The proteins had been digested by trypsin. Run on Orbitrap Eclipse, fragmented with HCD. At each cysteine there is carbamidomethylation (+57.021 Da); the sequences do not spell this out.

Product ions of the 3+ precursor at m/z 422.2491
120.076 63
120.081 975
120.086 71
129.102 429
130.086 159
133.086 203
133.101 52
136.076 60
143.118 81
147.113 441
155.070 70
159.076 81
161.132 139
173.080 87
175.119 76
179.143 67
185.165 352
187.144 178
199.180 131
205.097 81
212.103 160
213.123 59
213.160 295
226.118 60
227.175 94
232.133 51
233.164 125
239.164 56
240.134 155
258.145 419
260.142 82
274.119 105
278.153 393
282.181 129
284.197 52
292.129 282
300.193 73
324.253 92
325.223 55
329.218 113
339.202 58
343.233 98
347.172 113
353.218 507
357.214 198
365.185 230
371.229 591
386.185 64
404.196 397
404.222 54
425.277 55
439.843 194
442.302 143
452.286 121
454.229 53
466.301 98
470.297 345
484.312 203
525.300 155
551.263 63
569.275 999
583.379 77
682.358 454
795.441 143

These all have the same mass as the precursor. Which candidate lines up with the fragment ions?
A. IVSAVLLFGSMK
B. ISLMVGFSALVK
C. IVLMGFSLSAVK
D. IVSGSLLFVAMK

It is A, IVSAVLLFGSMK.

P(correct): 99%
Fragment annotation: 120.08 [Imm-F], 129.10 [y1-H2O], 130.09 [y1-NH3], 147.11 [y1], 159.08 [internal-SA], 185.17 [a2], 199.18 [internal-LL-CO], 205.10 [internal-FG], 213.16 [b2], 227.18 [internal-LL], 240.13 [internal-VSA-H2O], 258.15 [internal-VSA], 260.14 [y2-H2O], 274.12 [internal-FGS-H2O], 278.15 [y2], 282.18 [b3-H2O], 284.20 [internal-AVL], 292.13 [internal-FGS], 300.19 [b3], 343.23 [a4], 347.17 [y3-H2O], 353.22 [b4-H2O], 357.21 [internal-VSAV], 365.19 [y3], 371.23 [b4], 404.20 [y4-H2O], 442.30 [a5], 452.29 [b5-H2O], 470.30 [b5], 551.26 [y5-H2O], 569.28 [y5], 583.38 [b6], 682.36 [y6], 795.44 [y7]